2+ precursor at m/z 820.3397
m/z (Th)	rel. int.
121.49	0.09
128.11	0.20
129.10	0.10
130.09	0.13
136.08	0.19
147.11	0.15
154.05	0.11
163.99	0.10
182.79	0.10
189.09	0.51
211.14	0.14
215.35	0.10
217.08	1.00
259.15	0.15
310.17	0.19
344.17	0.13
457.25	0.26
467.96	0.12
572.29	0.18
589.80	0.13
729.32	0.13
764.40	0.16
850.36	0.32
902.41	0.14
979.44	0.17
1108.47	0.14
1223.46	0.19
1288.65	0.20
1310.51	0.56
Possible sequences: {"SEISDEEYDDFYK": 0.99}
Modified residues: none
Molecular formula: C72H98N14O30
Matched intensity: 59%
Bond coverage: 7 of 12
Neutral mass: 1638.665 Da
Marked peaks: 129.10 y1-H2O; 130.09 y1-NH3; 136.08 Y immonium; 147.11 y1; 189.09 a2; 217.08 b2; 310.17 y2; 457.25 y3; 850.36 y6; 1223.46 y9; 1310.51 y10

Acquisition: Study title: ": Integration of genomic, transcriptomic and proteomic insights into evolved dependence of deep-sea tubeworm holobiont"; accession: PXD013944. Metaproteomic profiling of the symbiont-bearing trophosome of a methane-seep tubeworm, integrated with symbiont genome and holobiont transcriptome data, to study host-symbiont interdependence. Trophosome tissue from three individuals served as replicates; there are no experimental treatment groups. Recorded for this sample: organism: Paraescarpia echinospica with endosymbiont; material: trophosome; setting: deep-sea cold seep. Proteins were subjected to digestion with trypsin. The mass spectrometer used for acquisition was LTQ Orbitrap.